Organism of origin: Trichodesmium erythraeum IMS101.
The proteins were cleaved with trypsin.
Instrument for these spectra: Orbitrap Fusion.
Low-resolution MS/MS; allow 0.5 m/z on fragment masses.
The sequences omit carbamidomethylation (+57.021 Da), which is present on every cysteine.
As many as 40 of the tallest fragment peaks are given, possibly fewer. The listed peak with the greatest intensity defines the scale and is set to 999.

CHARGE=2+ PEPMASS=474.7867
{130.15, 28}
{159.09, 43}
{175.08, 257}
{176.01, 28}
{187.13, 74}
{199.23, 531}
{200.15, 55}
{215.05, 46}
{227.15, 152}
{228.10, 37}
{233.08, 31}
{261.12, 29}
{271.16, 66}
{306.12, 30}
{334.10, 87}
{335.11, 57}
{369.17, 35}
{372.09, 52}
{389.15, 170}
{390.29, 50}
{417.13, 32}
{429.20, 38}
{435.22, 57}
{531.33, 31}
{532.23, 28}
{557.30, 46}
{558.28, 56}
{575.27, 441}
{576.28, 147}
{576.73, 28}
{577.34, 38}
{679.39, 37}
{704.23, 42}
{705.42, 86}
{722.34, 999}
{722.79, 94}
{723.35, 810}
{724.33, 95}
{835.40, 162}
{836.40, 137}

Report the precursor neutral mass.
The value is 947.559 Da, the product of (m/z − 1.00728) and 2.

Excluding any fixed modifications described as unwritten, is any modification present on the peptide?
No, nothing to report.

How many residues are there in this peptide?
7 residues in total.

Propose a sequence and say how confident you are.
IIFWTLR
Chance of being right: 0.99
Also possible: none

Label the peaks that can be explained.
159.09 imm W | 175.08 y1+ | 199.23 a2+ | 227.15 b2+ | 271.16 y2-NH3+ | 372.09 y3-NH3+ | 389.15 y3+ | 390.29 y3+ M+1 | 557.30 y4-H2O+ | 558.28 y4-NH3+ | 575.27 y4+ | 576.28 y4+ M+1 | 705.42 y5-NH3+ | 722.34 y5+ | 835.40 y6+